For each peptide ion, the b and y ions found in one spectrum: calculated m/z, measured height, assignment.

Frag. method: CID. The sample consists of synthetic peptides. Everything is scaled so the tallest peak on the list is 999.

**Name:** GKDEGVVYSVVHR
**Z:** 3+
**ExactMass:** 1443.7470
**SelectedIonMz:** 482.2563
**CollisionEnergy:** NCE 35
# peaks
Peak: 151.079 / 1 "b3++"
Peak: 156.593 / 11 "y2++"
Peak: 175.119 / 94 "y1"
Peak: 186.124 / 139 "b2"
Peak: 206.127 / 49 "y3++"
Peak: 215.600 / 8 "b4++"
Peak: 244.111 / 1 "b5++"
Peak: 255.661 / 55 "y4++"
Peak: 299.177 / 123 "y5++"
Peak: 301.151 / 36 "b3"
Peak: 312.178 / 223 "y2"
Peak: 343.179 / 17 "b7++"
Peak: 380.709 / 448 "y6++"
Peak: 411.246 / 905 "y3"
Peak: 424.711 / 44 "b8++"
Peak: 430.193 / 190 "b4"
Peak: 430.243 / 190 "y7++"
Peak: 468.227 / 62 "b9++"
Peak: 479.777 / 1 "y8++"
Peak: 487.215 / 6 "b5"
Peak: 508.288 / 130 "y9++"
Peak: 510.315 / 335 "y4"
Peak: 517.761 / 31 "b10++"
Peak: 567.295 / 13 "b11++"
Peak: 572.809 / 122 "y10++"
Peak: 586.283 / 338 "b6"
Peak: 597.347 / 660 "y5"
Peak: 630.323 / 999 "y11++"
Peak: 635.825 / 131 "b12++"
Peak: 685.352 / 535 "b7"
Peak: 694.370 / 6 "y12++"
Peak: 760.410 / 353 "y6"
Peak: 848.415 / 122 "b8"
Peak: 859.478 / 70 "y7"
Peak: 935.447 / 85 "b9"
Peak: 958.547 / 4 "y8"
Peak: 1015.568 / 5 "y9"
Peak: 1034.515 / 49 "b10"
Peak: 1133.584 / 14 "b11"
$$$$

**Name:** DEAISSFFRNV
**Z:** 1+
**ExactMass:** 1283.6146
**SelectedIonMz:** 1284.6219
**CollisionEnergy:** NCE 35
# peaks
Peak: 388.230 / 2 "y3"
Peak: 429.198 / 3 "b4"
Peak: 516.230 / 3 "b5"
Peak: 535.299 / 8 "y4"
Peak: 603.262 / 3 "b6"
Peak: 682.367 / 14 "y5"
Peak: 750.330 / 7 "b7"
Peak: 769.399 / 21 "y6"
Peak: 856.431 / 22 "y7"
Peak: 897.399 / 7 "b8"
Peak: 969.515 / 21 "y8"
Peak: 1040.552 / 387 "y9"
Peak: 1053.500 / 130 "b9"
Peak: 1167.543 / 105 "b10"
Peak: 1169.595 / 999 "y10"
$$$$

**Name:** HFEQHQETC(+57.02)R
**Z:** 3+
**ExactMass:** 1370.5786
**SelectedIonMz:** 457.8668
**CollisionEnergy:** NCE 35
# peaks
Peak: 143.071 / 32 "b2++"
Peak: 168.078 / 14 "y2++"
Peak: 175.119 / 283 "y1"
Peak: 218.602 / 35 "y3++"
Peak: 271.622 / 31 "b4++"
Peak: 283.124 / 41 "y4++"
Peak: 285.135 / 442 "b2"
Peak: 335.150 / 451 "y2"
Peak: 340.151 / 363 "b5++"
Peak: 347.153 / 157 "y5++"
Peak: 404.180 / 946 "b6++"
Peak: 414.177 / 399 "b3"
Peak: 415.682 / 347 "y6++"
Peak: 436.197 / 706 "y3"
Peak: 468.702 / 158 "b7++"
Peak: 479.712 / 230 "y7++"
Peak: 519.225 / 174 "b8++"
Peak: 542.236 / 424 "b4"
Peak: 544.233 / 463 "y8++"
Peak: 565.240 / 947 "y4"
Peak: 599.241 / 235 "b9++"
Peak: 617.767 / 999 "y9++"
Peak: 679.295 / 468 "b5"
Peak: 693.298 / 757 "y5"
Peak: 807.353 / 7 "b6"
Peak: 830.357 / 73 "y6"
Peak: 936.396 / 4 "b7"
Peak: 958.416 / 7 "y7"
Peak: 1037.443 / 3 "b8"
Peak: 1087.458 / 1 "y8"
$$$$

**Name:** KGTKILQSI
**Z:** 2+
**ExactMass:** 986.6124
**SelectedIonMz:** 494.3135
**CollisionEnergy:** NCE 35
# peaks
Peak: 186.124 / 46 "b2"
Peak: 208.137 / 3 "b4++"
Peak: 219.134 / 507 "y2"
Peak: 264.679 / 3 "b5++"
Peak: 287.171 / 38 "b3"
Peak: 321.221 / 19 "b6++"
Peak: 347.193 / 188 "y3"
Peak: 385.250 / 143 "b7++"
Peak: 415.266 / 263 "b4"
Peak: 428.766 / 405 "b8++"
Peak: 430.266 / 13 "y8++"
Peak: 460.277 / 131 "y4"
Peak: 528.350 / 236 "b5"
Peak: 573.361 / 44 "y5"
Peak: 641.434 / 416 "b6"
Peak: 701.456 / 32 "y6"
Peak: 769.493 / 653 "b7"
Peak: 802.503 / 94 "y7"
Peak: 856.525 / 59 "b8"
Peak: 859.525 / 999 "y8"
$$$$

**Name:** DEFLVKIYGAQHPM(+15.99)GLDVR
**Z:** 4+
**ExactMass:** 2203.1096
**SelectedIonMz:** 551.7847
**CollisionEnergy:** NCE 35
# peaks
Peak: 175.119 / 13 "y1"
Peak: 195.111 / 1 "y3++"
Peak: 245.077 / 377 "b2"
Peak: 274.187 / 411 "y2"
Peak: 280.164 / 6 "y5++"
Peak: 314.160 / 5 "y8+++"
Peak: 366.700 / 57 "b6++"
Peak: 380.526 / 9 "y10+++"
Peak: 389.214 / 15 "y3"
Peak: 392.145 / 188 "b3"
Peak: 399.533 / 25 "y11+++"
Peak: 402.208 / 38 "y7++"
Peak: 423.242 / 56 "b7++"
Peak: 453.887 / 289 "y12+++"
Peak: 467.910 / 45 "b12+++"
Peak: 470.737 / 28 "y8++"
Peak: 491.582 / 253 "y13+++"
Peak: 500.261 / 26 "b13+++"
Peak: 502.298 / 38 "y4"
Peak: 505.229 / 231 "b4"
Peak: 533.284 / 146 "b9++"
Peak: 534.280 / 418 "y14+++"
Peak: 534.766 / 418 "y9++"
Peak: 559.320 / 32 "y5"
Peak: 567.303 / 459 "y15+++"
Peak: 568.280 / 271 "b15+++"
Peak: 568.803 / 20 "b10++"
Peak: 570.285 / 75 "y10++"
Peak: 598.796 / 671 "y11++"
Peak: 604.298 / 123 "b5"
Peak: 604.998 / 999 "y16+++"
Peak: 605.975 / 397 "b16+++"
Peak: 632.832 / 45 "b11++"
Peak: 677.340 / 25 "b18+++"
Peak: 680.327 / 410 "y12++"
Peak: 697.035 / 96 "y18+++"
Peak: 701.362 / 56 "b12++"
Peak: 706.355 / 28 "y6"
Peak: 732.393 / 84 "b6"
Peak: 736.869 / 219 "y13++"
Peak: 749.888 / 11 "b13++"
Peak: 803.408 / 16 "y7"
Peak: 823.406 / 14 "b14++"
Peak: 845.477 / 232 "b7"
Peak: 850.451 / 9 "y15++"
Peak: 851.917 / 11 "b15++"
Peak: 908.459 / 5 "b16++"
Peak: 940.467 / 4 "y8"
Peak: 965.972 / 5 "b17++"
Peak: 980.527 / 1 "y17++"
Peak: 1008.540 / 7 "b8"
Peak: 1065.562 / 7 "b9"
Peak: 1136.599 / 1 "b10"
Peak: 1264.657 / 1 "b11"
$$$$

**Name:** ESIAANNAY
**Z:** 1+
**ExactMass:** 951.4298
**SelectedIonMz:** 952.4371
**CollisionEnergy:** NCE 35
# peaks
Peak: 330.166 / 7 "b3"
Peak: 367.161 / 29 "y3"
Peak: 401.203 / 36 "b4"
Peak: 472.240 / 55 "b5"
Peak: 481.204 / 162 "y4"
Peak: 552.241 / 225 "y5"
Peak: 586.283 / 114 "b6"
Peak: 623.278 / 331 "y6"
Peak: 700.326 / 240 "b7"
Peak: 736.362 / 999 "y7"
Peak: 771.363 / 801 "b8"
Peak: 823.394 / 8 "y8"
$$$$

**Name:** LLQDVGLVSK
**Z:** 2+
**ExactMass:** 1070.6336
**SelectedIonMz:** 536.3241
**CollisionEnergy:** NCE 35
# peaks
Peak: 227.175 / 250 "b2"
Peak: 234.145 / 95 "y2"
Peak: 301.697 / 4 "y6++"
Peak: 333.213 / 112 "y3"
Peak: 355.234 / 103 "b3"
Peak: 359.211 / 1 "y7++"
Peak: 423.240 / 408 "y8++"
Peak: 446.297 / 60 "y4"
Peak: 470.261 / 78 "b4"
Peak: 479.782 / 98 "y9++"
Peak: 503.319 / 330 "y5"
Peak: 569.329 / 135 "b5"
Peak: 602.387 / 104 "y6"
Peak: 626.351 / 33 "b6"
Peak: 717.414 / 391 "y7"
Peak: 739.435 / 57 "b7"
Peak: 838.503 / 111 "b8"
Peak: 845.473 / 999 "y8"
Peak: 925.535 / 25 "b9"
Peak: 958.557 / 38 "y9"
$$$$

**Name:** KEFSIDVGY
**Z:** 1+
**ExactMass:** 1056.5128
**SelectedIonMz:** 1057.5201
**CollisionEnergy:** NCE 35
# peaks
Peak: 338.171 / 5 "y3"
Peak: 405.213 / 61 "b3"
Peak: 453.198 / 3 "y4"
Peak: 492.245 / 38 "b4"
Peak: 566.282 / 9 "y5"
Peak: 605.329 / 267 "b5"
Peak: 653.314 / 14 "y6"
Peak: 720.356 / 602 "b6"
Peak: 800.383 / 37 "y7"
Peak: 819.425 / 999 "b7"
Peak: 876.446 / 279 "b8"
Peak: 929.425 / 15 "y8"
$$$$

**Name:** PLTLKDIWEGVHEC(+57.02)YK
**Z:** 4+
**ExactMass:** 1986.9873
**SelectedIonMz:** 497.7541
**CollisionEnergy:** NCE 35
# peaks
Peak: 147.113 / 4 "y1"
Peak: 211.144 / 58 "b2"
Peak: 246.108 / 3 "y5+++"
Peak: 277.189 / 13 "b5++"
Peak: 279.130 / 5 "y6+++"
Peak: 298.138 / 8 "y7+++"
Peak: 300.128 / 12 "y4++"
Peak: 310.176 / 17 "y2"
Peak: 312.192 / 29 "b3"
Peak: 334.703 / 42 "b6++"
Peak: 341.152 / 11 "y8+++"
Peak: 368.658 / 84 "y5++"
Peak: 391.245 / 37 "b7++"
Peak: 403.178 / 13 "y9+++"
Peak: 418.192 / 14 "y6++"
Peak: 425.276 / 38 "b4"
Peak: 446.703 / 108 "y7++"
Peak: 463.922 / 44 "b12+++"
Peak: 470.207 / 65 "y3"
Peak: 479.215 / 169 "y11+++"
Peak: 506.937 / 16 "b13+++"
Peak: 511.224 / 40 "y8++"
Peak: 521.914 / 22 "y12+++"
Peak: 548.805 / 18 "b9++"
Peak: 553.371 / 29 "b5"
Peak: 559.608 / 31 "y13+++"
Peak: 560.280 / 46 "b14+++"
Peak: 577.316 / 25 "b10++"
Peak: 593.291 / 999 "y14+++"
Peak: 599.249 / 85 "y4"
Peak: 604.264 / 282 "y9++"
Peak: 614.635 / 16 "b15+++"
Peak: 630.985 / 267 "y15+++"
Peak: 660.806 / 99 "y10++"
Peak: 668.398 / 12 "b6"
Peak: 695.380 / 21 "b12++"
Peak: 718.319 / 185 "y11++"
Peak: 736.308 / 37 "y5"
Peak: 759.901 / 4 "b13++"
Peak: 781.482 / 10 "b7"
Peak: 782.367 / 78 "y12++"
Peak: 838.909 / 10 "y13++"
Peak: 839.917 / 24 "b14++"
Peak: 889.433 / 4 "y14++"
Peak: 892.398 / 34 "y7"
Peak: 967.561 / 3 "b8"
Peak: 1021.441 / 8 "y8"
Peak: 1096.604 / 2 "b9"
Peak: 1153.625 / 2 "b10"
Peak: 1207.520 / 1 "y9"
Peak: 1252.694 / 1 "b11"
$$$$

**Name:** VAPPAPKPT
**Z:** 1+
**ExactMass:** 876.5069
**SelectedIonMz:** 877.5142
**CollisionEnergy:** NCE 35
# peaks
Peak: 345.213 / 3 "y3"
Peak: 365.218 / 1 "b4"
Peak: 436.255 / 14 "b5"
Peak: 442.266 / 64 "y4"
Peak: 513.303 / 9 "y5"
Peak: 533.308 / 5 "b6"
Peak: 610.356 / 21 "y6"
Peak: 661.403 / 11 "b7"
Peak: 707.409 / 999 "y7"
Peak: 758.456 / 17 "b8"
Peak: 778.446 / 12 "y8"
$$$$